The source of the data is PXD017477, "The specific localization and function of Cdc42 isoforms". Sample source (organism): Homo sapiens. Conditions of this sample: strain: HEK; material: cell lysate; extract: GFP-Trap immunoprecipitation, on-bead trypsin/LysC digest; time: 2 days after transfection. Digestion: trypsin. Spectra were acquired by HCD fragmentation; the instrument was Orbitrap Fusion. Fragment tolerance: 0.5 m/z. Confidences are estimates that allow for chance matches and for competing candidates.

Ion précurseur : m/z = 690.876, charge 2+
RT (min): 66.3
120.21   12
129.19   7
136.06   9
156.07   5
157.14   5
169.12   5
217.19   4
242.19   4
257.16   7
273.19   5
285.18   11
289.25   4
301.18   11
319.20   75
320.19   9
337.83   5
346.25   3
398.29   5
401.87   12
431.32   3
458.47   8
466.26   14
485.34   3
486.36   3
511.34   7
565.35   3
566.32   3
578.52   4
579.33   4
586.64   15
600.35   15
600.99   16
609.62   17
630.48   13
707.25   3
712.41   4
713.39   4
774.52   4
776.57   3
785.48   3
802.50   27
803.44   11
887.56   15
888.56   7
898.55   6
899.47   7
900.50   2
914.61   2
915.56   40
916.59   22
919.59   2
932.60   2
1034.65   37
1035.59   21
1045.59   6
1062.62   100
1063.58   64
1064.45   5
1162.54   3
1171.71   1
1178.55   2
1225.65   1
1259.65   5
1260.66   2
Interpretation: RLQLYQLFHY
Reliability: near certain
Also possible: n/a
Modified residues: none | Explained intensity: 71% | Bonds covered: 7 of 9 | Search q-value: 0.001 | From protein: Ketosamine-3-kinase (FN3KRP, Q9HA64) | Specificity: one end was not made by the enzyme
Fragment ions: y2 319.20; y3 466.26; y4 579.33; y5 707.25; b3 398.29; b4 511.34; b6 802.50; b6 2+ 401.87; b7 915.56; b7 2+ 458.47; b8 1062.62; b9 2+ 600.35; y2-H2O 301.18; b6-NH3 785.48; b7-NH3 898.55; b8-NH3 1045.59; a1 129.19; a2 242.19; a6 774.52; a7 887.56; a8 1034.65; a9 1171.71; imm. F 120.21; imm. Y 136.06; b6 isotope 803.44; b7 isotope 916.59; b8 isotope 1063.58